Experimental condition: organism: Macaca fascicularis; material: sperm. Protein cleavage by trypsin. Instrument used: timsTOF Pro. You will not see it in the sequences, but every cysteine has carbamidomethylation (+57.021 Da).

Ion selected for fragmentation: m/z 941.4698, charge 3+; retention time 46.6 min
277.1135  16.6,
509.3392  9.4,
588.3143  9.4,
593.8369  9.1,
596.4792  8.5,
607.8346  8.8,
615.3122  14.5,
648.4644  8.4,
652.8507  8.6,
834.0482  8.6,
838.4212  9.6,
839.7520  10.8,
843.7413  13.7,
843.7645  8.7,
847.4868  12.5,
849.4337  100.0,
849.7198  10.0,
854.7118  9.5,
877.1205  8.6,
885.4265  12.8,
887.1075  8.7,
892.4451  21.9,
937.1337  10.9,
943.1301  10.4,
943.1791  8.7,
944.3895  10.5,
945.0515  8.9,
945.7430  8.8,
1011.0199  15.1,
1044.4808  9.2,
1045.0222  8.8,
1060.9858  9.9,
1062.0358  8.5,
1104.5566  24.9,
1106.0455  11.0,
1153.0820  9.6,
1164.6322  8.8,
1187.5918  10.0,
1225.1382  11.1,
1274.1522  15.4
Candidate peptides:
1. FEPQISTVHPQQEDPNKPYWILR: 90%
Formula: C130H192N34O37
Mass error: -11.0 ppm
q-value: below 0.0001
Precursor neutral mass: 2821.388 Da
Residues whose order the peaks leave open: F1-E2, Q4-I5, S6-H9, P10-D14, P15-K17, P18-R23
Assigned peaks: b2 277.1135, y9++ 593.8369, b5 615.3122, y6 847.4868, y21+++ 849.4337, b8-NH3 885.4265, y14++ 892.4451, y18++ 1104.5566, y20++ 1225.1382